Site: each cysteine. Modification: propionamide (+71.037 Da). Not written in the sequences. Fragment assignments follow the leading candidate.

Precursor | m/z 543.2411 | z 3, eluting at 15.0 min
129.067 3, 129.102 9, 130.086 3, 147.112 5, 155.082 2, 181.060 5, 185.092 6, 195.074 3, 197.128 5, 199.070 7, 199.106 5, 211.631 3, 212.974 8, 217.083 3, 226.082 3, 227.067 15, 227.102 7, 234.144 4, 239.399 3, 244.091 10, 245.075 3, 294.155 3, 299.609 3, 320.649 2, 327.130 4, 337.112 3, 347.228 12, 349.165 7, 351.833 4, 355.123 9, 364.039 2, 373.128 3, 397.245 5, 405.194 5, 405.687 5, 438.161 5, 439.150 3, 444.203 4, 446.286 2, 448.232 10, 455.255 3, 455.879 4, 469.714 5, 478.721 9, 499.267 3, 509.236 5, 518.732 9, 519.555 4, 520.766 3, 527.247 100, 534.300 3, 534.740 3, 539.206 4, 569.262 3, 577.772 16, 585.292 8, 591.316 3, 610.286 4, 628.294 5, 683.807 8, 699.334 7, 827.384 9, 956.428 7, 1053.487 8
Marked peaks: 349.17: y2 +CR, 448.23: y3 +V, 585.29: y4 +H, 699.33: y5 +N, 827.38: y6 +Q, 956.43: y7 +E, 478.72: y7++, 1053.49: y8 +P, 527.25: y8++, 577.77: y9++ +T, 628.29: y10++ +T, 245.08: b2 +ED, 405.69: y6-NH3++, 469.71: y7-H2O++, 518.73: y8-NH3++, 569.26: y9-NH3++, 683.81: y11-NH3++, 227.07: b2-H2O, 355.12: b3-H2O, 217.08: a2, 199.11: internal TP, 227.10: internal PE, 244.09: internal DQ
Suggested sequence: EDQTTPEQNHVCR
P(correct): 99%
Chemical formula: C64H102N22O26S
Mass error: -2.6 ppm
Matched intensity: 62%
Bonds covered: 10 of 12
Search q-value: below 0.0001
Source protein: Monocarboxylate transporter 12 (SLC16A12, E1BJJ0)
Position in protein: 201-213
Species: Bos taurus
Measured neutral mass: 1626.701 Da
Residues whose order the peaks leave open: E1-D2, C12-R13

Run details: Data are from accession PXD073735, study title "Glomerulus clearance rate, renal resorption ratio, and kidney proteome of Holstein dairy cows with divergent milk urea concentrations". The sample under study is from Bos taurus. Experimental condition: strain: German Holstein; material: kidney cortex and medulla; medium: total mixed ration, 15% crude protein. The proteins had been digested by trypsin. Spectra were acquired on Q Exactive HF.